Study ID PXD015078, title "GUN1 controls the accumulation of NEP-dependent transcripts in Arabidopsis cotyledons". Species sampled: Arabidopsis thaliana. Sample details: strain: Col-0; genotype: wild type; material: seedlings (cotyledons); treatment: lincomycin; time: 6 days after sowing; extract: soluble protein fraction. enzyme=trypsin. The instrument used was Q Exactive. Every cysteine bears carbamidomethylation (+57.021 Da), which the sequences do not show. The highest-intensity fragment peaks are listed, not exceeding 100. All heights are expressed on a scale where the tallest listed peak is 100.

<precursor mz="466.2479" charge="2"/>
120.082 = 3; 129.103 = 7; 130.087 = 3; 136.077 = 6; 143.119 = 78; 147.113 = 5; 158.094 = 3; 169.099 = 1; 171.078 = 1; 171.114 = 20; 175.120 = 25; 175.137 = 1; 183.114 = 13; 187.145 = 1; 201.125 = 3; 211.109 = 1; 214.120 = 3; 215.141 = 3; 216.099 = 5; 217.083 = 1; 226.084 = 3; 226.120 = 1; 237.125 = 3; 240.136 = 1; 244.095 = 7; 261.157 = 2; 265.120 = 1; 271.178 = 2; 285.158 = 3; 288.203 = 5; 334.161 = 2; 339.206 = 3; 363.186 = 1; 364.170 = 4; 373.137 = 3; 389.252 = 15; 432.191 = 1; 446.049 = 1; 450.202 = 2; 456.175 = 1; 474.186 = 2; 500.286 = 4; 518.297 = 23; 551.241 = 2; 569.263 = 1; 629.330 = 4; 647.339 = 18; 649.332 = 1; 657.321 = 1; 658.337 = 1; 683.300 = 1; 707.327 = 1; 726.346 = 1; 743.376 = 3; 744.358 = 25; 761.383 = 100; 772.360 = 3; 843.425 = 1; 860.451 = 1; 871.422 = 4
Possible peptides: {"AVNEETIR": "secure"}
Modifications: none
Chemical formula: C38H66N12O15
Theoretical neutral mass: 930.4771 Da
Backbone bonds with an ion: 7 of 7
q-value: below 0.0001
Peak assignments: 143.119 = a2 | 158.094 = y1-NH3 | 171.114 = b2 | 175.120 = y1 | 187.145 = int(TI-CO) | 214.120 = int(VN) | 215.141 = int(TI) | 216.099 = int(NE-CO) | 226.084 = int(NE-H2O) | 244.095 = int(NE) | 271.178 = y2-NH3 | 285.158 = b3 | 288.203 = y2 | 373.137 = int(NEE) | 389.252 = y3 | 474.186 = int(NEET) | 500.286 = y4-H2O | 518.297 = y4 | 629.330 = y5-H2O | 647.339 = y5 | 743.376 = y6-H2O | 744.358 = y6-NH3 | 761.383 = y6 | 843.425 = y7-NH3 | 860.451 = y7